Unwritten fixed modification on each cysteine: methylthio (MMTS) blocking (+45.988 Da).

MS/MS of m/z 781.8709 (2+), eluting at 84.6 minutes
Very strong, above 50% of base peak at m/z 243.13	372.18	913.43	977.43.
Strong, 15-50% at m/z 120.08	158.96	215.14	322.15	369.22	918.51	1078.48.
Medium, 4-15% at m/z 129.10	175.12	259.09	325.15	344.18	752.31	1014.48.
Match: LEEITPQSIDDM(ox)R - 99%
Modified residues: oxidation on M12
Monoisotopic mass: 1561.7294 Da
Error: -1.4 ppm
Intensity explained: 80%
Cleavages seen: 7 of 12
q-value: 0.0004
Protein: PAN2-PAN3 deadenylation complex subunit PAN3 (PAN3, P36102)
Location: 504-516
Organism: Saccharomyces cerevisiae
Interpreted peaks: 977.43 y8 | 913.43 y8-CH4SO | 243.13 b2 | 372.18 b3 | 215.14 a2 | 1078.48 y9 | 322.15 y2 | 1014.48 y9-CH4SO | 259.09 internal-EE | 752.31 y6 | 344.18 a3 | 175.12 y1

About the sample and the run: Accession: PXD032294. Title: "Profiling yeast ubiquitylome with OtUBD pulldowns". Taxonomy: Saccharomyces cerevisiae. Sample conditions: material: whole cell lysate, affinity pulldown eluate; medium: YPD; time: mid-exponential phase. The enzyme used for digestion was trypsin. Which instrument? Q Exactive.